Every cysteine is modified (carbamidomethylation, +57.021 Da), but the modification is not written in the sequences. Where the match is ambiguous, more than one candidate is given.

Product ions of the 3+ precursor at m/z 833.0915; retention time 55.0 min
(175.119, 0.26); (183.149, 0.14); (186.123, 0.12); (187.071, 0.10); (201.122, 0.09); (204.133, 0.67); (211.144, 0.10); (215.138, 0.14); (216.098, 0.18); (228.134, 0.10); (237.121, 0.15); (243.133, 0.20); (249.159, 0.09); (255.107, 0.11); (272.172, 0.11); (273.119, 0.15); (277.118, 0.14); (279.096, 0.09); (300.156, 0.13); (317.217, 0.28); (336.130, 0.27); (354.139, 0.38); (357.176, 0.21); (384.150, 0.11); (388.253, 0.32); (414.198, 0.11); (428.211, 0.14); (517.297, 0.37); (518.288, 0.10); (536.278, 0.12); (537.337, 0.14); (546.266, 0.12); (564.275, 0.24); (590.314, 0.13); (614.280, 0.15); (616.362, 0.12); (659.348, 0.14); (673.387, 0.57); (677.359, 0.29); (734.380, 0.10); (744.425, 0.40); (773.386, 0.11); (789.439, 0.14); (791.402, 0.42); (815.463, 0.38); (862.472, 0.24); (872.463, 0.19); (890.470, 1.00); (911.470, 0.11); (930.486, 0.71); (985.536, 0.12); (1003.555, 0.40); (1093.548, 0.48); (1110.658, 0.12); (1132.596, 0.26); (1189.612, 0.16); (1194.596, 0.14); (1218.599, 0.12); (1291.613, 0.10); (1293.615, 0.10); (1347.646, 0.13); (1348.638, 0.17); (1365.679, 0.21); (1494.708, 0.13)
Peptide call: ESHPILGGVIEGNTYDAAGVEAIGK (prob. 99%)
Mods: none
Theoretical neutral mass: 2496.2496 Da
Intensity explained: 84%
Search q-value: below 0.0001
Protein: 50S ribosomal protein L10 (PTTT1_LOCUS21733, A0A8J9X294)
Order not fixed by the main ion series: E1-H3, P4-I5, G24-K25
Ion assignments:
ion	m/z
b9	890.47
y10	930.49
y2	204.13
y7	673.39
y11	1093.55
b8	791.40
y8	744.43
b10	1003.56
y9	815.46
b3	354.14
y5	517.30
y4	388.25
b6	677.36
y3	317.22
b3-H2O	336.13
b11	1132.60
b5	564.28
a9	862.47
int(AGVE)	357.18
int(IE)	243.13
b9-H2O	872.46
int(NT)	216.10
y14-NH3	1348.64
b12	1189.61
int(GNT)	273.12
int(IE-CO)	215.14
y12	1194.60
int(PI-CO)	183.15
int(PILGGV)	537.34
b6-H2O	659.35
y15	1494.71
int(IEG)	300.16
y14-H2O	1347.65
y6	616.36
b10-H2O	985.54
y2-H2O	186.12
b5-H2O	546.27
a5	536.28
int(GNT-H2O)	255.11
b8-H2O	773.39
int(IEGN)	414.20
b7	734.38
int(EG)	187.07
int(PI)	211.14
int(LGG)	228.13
y13-NH3	1291.61
int(YD)	279.10

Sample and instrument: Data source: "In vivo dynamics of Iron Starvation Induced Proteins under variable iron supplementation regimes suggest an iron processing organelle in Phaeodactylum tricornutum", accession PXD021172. Organism(s): Phaeodactylum tricornutum. The sample: material: cells. Digestion was done with trypsin. Source instrument: Q Exactive Plus.